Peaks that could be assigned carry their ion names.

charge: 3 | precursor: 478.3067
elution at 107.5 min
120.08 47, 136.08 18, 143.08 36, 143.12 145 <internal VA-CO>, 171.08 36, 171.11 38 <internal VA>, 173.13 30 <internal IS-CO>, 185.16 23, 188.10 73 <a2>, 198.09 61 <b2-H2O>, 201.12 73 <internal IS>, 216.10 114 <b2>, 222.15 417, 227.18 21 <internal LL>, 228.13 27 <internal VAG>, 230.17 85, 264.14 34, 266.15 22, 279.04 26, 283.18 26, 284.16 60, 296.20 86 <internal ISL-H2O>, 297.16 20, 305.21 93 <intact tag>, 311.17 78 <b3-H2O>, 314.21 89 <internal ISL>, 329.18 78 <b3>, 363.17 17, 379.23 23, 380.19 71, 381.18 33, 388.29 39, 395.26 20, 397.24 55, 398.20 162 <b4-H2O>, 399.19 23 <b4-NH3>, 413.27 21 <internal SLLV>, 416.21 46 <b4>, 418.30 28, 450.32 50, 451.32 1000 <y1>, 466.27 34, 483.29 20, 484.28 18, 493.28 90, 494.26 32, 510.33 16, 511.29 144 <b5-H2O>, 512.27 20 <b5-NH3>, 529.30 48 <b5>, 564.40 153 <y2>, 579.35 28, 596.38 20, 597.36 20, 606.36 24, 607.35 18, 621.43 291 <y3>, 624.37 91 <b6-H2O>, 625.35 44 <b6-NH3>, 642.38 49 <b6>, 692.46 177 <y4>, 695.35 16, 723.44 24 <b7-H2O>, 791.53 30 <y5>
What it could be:
- NTISLLVAGLK[+304.2071] - 99%
PTMs: a TMTpro tag on K11; Calculated mass: 1431.8986 Da; Mass error: -0.2 ppm; Matched intensity: 69%; Protein match: Cytoplasmic dynein 1 heavy chain 1 (Dync1h1, Q9JHU4); Position in protein: 797-807

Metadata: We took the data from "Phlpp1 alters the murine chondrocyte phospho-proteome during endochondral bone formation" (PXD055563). Sample organism: Mus musculus. Conditions of this sample: material: chondrocytes; extract: total protein (unenriched); fraction: 04. Digestion was done with trypsin. MS/MS acquired on Orbitrap Fusion Lumos.